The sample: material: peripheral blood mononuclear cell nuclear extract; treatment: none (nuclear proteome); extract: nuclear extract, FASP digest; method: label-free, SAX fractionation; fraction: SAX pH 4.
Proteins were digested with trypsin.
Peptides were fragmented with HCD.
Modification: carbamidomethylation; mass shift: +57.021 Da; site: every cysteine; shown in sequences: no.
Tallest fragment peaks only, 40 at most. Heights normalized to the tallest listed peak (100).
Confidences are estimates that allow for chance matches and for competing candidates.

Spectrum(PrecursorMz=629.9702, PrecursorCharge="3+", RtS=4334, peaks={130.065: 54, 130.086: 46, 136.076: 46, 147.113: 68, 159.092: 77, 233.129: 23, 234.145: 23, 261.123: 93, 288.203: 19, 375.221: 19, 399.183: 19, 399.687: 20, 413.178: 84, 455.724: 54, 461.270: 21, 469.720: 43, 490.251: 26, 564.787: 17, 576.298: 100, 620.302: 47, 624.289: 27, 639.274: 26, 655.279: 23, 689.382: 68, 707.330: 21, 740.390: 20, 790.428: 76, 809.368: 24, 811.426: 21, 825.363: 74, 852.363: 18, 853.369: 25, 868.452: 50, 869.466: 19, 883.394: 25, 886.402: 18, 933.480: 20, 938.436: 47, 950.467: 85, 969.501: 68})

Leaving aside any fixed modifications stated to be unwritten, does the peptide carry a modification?
Modified: yes (deamidation on N11).

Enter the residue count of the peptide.
It contains 15 residues.

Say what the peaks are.
147.113 y1; 234.145 y2; 461.270 y4; 576.298 y5; 689.382 y6; 790.428 y7; 950.467 y8; 639.274 b5; 825.363 b6; 413.178 b6++; 938.436 b7; 469.720 b7++; 130.086 y1-NH3; 624.289 precursor-NH3+++; 159.092 W immonium

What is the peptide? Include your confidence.
KDHEEWICTIN[Deamidated]NISK
Chance of being right: 95%
Close rivals: none found

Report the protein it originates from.
DCC-interacting protein 13-alpha (APPL1, Q9UKG1), residues 361 to 375.